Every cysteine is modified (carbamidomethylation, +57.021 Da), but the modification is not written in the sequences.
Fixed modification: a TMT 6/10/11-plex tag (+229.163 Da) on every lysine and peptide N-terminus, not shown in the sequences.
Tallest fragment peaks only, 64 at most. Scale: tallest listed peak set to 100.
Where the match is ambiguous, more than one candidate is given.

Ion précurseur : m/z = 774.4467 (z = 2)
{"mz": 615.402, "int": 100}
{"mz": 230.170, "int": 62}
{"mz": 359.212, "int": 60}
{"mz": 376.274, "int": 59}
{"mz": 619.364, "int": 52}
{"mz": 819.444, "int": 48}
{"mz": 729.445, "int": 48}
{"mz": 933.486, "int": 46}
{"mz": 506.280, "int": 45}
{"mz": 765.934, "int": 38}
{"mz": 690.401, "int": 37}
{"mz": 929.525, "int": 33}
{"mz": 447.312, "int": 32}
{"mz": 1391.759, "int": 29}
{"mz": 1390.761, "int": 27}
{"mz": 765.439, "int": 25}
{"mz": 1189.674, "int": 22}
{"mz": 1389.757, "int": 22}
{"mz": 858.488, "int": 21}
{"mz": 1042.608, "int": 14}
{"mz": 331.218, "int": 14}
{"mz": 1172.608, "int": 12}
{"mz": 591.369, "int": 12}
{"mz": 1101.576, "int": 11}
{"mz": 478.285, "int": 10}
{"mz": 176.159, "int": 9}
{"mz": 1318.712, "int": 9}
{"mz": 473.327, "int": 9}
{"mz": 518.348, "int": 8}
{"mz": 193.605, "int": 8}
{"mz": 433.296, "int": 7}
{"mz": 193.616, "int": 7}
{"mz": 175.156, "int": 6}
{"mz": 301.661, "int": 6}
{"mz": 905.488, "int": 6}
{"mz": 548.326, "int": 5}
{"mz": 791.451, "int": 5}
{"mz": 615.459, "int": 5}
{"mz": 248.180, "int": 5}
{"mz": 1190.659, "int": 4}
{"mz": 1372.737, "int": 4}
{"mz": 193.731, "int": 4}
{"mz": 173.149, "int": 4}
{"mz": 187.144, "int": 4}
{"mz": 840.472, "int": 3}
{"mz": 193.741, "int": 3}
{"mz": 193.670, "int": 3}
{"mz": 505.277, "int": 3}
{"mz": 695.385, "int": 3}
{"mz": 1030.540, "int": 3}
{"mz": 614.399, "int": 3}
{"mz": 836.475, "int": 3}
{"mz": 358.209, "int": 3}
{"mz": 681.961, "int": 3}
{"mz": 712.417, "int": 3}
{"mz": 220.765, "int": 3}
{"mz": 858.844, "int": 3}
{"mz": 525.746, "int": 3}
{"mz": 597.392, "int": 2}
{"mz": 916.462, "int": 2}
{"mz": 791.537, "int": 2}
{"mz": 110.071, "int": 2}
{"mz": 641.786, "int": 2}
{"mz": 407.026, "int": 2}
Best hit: EFLAENPAAK
Probability: 0.99
Close rivals: none close
PTMs: only the fixed ones | Explained intensity: 79% | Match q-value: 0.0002 | Protein match: Glycine betaine/L-proline ABC transporter substrate-binding protein ProX (proX, A0A6P1ZF96) | Location: 277-286 | Neutral mass: 1546.879 Da | Order not fixed by the main ion series: none
Ions assigned:
m/z 230.170: cleaved tag
m/z 331.218: a1
m/z 359.212: b1
m/z 376.274: y1
m/z 447.312: y2
m/z 478.285: a2
m/z 506.280: b2
m/z 518.348: y3
m/z 591.369: a3
m/z 597.392: y4-H2O
m/z 615.402: y4
m/z 619.364: b3
m/z 690.401: b4
m/z 712.417: y5-NH3
m/z 729.445: y5
m/z 765.439: p-H2O(2+)
m/z 765.934: p-NH3(2+)
m/z 791.451: a5
m/z 819.444: b5
m/z 840.472: y6-H2O
m/z 858.488: y6
m/z 905.488: a6
m/z 916.462: b6-NH3
m/z 929.525: y7
m/z 933.486: b6
m/z 1030.540: b7
m/z 1042.608: y8
m/z 1101.576: b8
m/z 1172.608: b9
m/z 1189.674: y9

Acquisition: The biological source of the sample is Oceanidesulfovibrio marinus. Sample conditions: run type: fraction series; strain: CS1; material: cells. Enzyme used for proteolysis: trypsin. Instrument used: Q Exactive Plus. Fragmentation used: HCD.